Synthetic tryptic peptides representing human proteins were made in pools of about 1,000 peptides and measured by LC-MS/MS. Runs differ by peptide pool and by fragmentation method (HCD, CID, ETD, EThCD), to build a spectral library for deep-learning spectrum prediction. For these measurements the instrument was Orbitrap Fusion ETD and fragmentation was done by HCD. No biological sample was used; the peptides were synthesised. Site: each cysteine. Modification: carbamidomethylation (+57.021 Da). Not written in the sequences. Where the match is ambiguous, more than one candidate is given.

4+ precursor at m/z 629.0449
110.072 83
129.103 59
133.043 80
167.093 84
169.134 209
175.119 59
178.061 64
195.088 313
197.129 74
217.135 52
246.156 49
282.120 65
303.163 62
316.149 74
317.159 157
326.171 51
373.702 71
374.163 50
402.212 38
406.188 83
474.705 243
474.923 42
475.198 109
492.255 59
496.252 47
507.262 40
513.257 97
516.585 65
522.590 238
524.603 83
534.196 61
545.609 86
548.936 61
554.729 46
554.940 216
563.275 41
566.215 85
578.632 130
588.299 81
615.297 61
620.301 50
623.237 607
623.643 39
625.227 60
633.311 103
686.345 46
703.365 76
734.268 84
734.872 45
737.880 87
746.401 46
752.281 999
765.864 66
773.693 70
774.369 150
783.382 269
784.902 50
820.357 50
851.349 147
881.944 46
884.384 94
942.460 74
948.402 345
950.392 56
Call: GHSITHLGTKPFECPVEGCCAR
Confidence: 0.99
Not ruled out: none in contention
Formula: C105H165N33O33S3 | Precursor error: +3.8 ppm | Intensity explained: 75% | Bond coverage: 15 of 21 | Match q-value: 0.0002
Peak labels: {"y6+": 752.281, "y5+": 623.237, "y8+": 948.402, "b2+": 195.088, "b14++": 783.382, "y8++": 474.705, "b14+++": 522.590, "b15+++": 554.940, "internal PV-CO": 169.134, "b6++": 317.159, "b14-H2O++": 774.369, "y7+": 851.349, "y8++ iso1": 475.198, "b6+": 633.311, "y15++": 884.384, "y4+": 566.215, "a2+": 167.093, "y6-H2O+": 734.268, "immonium H": 110.072, "y3+": 406.188, "immonium C(cam)": 133.043, "b13++": 703.365, "internal PV": 197.129, "b7++": 373.702, "y20+++": 773.693, "b3+": 282.120, "internal PFEC": 534.196, "b6-H2O+": 615.297, "y1+": 175.119, "internal PVE": 326.171, "y2+": 246.156, "b5+": 496.252, "b7+": 746.401, "b8++": 402.212}